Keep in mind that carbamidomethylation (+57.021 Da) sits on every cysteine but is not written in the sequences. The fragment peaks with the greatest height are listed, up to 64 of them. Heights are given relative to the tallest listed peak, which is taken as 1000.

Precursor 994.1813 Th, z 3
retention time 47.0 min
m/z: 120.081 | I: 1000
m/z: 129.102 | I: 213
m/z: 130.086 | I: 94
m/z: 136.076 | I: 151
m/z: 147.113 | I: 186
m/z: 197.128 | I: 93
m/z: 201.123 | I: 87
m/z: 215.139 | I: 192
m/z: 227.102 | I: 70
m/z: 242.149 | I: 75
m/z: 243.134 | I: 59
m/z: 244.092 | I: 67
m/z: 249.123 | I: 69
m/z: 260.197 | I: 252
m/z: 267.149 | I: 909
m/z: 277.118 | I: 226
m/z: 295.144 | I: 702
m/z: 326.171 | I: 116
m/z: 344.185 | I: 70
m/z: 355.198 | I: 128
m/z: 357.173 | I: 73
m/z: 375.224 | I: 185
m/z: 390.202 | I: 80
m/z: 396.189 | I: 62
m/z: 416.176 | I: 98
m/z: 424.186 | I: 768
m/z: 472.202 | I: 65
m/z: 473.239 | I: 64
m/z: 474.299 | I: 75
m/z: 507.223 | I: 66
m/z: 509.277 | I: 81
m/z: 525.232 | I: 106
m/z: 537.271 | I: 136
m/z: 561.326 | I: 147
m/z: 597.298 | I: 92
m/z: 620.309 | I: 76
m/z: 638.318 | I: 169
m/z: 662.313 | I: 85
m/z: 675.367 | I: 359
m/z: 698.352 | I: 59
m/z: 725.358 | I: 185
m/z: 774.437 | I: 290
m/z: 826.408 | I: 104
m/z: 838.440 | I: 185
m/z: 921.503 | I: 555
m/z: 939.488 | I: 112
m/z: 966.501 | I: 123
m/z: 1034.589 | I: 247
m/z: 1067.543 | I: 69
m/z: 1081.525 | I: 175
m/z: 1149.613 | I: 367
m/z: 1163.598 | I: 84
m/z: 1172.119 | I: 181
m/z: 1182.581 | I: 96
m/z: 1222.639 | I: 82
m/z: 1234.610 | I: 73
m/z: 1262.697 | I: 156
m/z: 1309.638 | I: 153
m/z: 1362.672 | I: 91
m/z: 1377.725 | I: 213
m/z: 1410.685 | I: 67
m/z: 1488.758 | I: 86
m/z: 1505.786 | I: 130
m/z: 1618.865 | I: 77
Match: FFEITPEKNQQLQDLDIFVNSVDIK
Conf.: highly likely
Competing matches: FFELTPEKNQQLQDLDLFVNSVDLK, less likely
Modified residues: none | Elemental formula: C136H210N32O43 | Backbone bonds with an ion: 18 of 24 | Observed mass: 2979.522 Da
Labelled peaks (best match):
120.081	Imm-F
129.102	y1-H2O
130.086	y1-NH3
147.113	y1
197.128	IT-H2O internal
215.139	IT internal
227.102	PE internal
242.149	QL internal
243.134	EI internal
244.092	QD internal
249.123	FE-CO internal
260.197	y2
267.149	a2
277.118	FE internal
295.144	b2
355.198	PEK internal
375.224	y3
390.202	FEI internal
396.189	a3
416.176	NSVD internal
424.186	b3
472.202	QDLD internal
509.277	a4
537.271	b4
561.326	y5
597.298	PEKNQ internal
620.309	b5-H2O
638.318	b5
675.367	y6
725.358	PEKNQQ internal
774.437	y7
921.503	y8
1034.589	y9
1149.613	y10
1163.598	y20-NH3 2+
1172.119	y20 2+
1222.639	y21 2+
1234.610	b10
1262.697	y11
1362.672	b11
1377.725	y12
1488.758	y13-NH3
1505.786	y13
1618.865	y14

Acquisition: Digest: trypsin. Peptides were fragmented with HCD and the spectra were recorded on Q Exactive HF.